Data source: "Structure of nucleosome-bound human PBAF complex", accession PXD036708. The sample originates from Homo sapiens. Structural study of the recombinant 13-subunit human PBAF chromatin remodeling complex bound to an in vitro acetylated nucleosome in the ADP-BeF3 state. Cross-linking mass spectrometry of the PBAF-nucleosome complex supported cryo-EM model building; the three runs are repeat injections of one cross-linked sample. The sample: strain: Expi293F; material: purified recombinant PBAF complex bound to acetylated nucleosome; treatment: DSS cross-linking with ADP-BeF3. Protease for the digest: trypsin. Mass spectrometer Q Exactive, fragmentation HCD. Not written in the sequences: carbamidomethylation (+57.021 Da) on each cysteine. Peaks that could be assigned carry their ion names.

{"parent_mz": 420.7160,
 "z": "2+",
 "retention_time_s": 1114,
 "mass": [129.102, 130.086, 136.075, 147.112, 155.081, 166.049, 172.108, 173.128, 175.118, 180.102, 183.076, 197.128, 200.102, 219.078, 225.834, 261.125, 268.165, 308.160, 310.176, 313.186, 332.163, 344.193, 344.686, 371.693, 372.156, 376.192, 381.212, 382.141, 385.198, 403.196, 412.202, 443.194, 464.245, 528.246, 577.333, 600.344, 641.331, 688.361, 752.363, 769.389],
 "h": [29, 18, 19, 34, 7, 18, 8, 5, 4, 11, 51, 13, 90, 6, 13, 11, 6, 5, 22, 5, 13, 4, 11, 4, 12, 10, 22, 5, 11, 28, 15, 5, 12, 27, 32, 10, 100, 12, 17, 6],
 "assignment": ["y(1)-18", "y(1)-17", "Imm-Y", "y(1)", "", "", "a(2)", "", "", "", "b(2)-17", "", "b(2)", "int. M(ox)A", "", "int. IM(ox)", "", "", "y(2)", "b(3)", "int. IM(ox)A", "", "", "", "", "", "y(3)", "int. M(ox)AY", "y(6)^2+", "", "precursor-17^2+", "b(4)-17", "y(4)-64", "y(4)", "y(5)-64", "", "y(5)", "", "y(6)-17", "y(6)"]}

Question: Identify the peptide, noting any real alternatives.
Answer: AQIM(ox)AYK
Estimated confidence: confident, 99%
Other candidates: n/a